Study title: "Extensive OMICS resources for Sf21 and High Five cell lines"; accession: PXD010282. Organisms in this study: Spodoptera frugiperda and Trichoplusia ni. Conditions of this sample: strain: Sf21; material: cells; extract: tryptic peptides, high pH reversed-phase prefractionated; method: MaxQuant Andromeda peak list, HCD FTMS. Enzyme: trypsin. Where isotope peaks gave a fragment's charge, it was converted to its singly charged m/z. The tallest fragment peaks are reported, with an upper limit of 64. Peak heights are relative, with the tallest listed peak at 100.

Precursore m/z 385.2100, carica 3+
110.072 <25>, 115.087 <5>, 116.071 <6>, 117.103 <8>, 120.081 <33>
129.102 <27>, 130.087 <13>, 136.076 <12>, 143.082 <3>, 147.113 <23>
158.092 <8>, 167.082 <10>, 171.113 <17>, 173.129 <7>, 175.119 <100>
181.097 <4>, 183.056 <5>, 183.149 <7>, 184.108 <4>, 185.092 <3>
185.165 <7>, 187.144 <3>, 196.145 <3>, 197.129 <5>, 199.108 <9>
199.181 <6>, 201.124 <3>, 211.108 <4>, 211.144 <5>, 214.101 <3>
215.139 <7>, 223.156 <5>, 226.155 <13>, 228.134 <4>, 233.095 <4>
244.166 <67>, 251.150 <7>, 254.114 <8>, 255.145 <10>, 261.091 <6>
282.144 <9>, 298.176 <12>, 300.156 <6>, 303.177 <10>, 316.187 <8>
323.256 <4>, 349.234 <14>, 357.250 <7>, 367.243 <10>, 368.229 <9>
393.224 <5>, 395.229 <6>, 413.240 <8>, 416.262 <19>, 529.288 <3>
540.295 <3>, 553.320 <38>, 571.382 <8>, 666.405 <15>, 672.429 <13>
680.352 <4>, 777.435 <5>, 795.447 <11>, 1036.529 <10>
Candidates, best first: {"VQMELHIQR": "99%"}
PTMs: none
Calculated monoisotopic mass: 1152.6074 Da
Share of listed intensity explained: 34%
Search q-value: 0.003
Neutral mass: 1152.608 Da
Fragment annotation: 175.119 = y1, 553.320 = y4, 110.072 = imm H, 416.262 = y3, 666.405 = y5, 795.447 = y6, 303.177 = y2, 1036.529 = y8-18, 158.092 = y1-17, 777.435 = y6-18, 228.134 = b2, 211.108 = b2-17